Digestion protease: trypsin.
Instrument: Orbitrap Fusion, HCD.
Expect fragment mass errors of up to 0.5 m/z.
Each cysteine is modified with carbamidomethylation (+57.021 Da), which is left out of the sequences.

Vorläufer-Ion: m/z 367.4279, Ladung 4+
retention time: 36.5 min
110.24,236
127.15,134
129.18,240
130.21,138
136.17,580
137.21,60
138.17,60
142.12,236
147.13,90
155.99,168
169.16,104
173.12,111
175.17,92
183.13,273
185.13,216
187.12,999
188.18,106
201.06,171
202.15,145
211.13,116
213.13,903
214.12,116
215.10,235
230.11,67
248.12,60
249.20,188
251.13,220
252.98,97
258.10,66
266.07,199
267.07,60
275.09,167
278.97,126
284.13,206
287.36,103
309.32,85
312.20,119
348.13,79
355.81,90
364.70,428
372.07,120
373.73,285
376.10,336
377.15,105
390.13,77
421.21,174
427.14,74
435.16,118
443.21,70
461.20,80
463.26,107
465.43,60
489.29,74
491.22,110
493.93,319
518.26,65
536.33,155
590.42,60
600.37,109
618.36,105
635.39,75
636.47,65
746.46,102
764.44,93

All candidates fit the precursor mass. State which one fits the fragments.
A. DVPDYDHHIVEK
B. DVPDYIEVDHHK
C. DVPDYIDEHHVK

Option: B; peptide: DVPDYIEVDHHK.

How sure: 0.99
Interpreted peaks:
| m/z | ion |
|---|---|
| 187.12 | a2 |
| 136.17 | imm(Y) |
| 129.18 | y1-H2O |
| 110.24 | imm(H) |
| 215.10 | b2 |
| 284.13 | y2 |
| 421.21 | y3 |
| 536.33 | y4 |
| 312.20 | b3 |
| 764.44 | y6 |
| 147.13 | y1 |
| 635.39 | y5 |
| 427.14 | b4 |
| 518.26 | y4-H2O |
| 590.42 | b5 |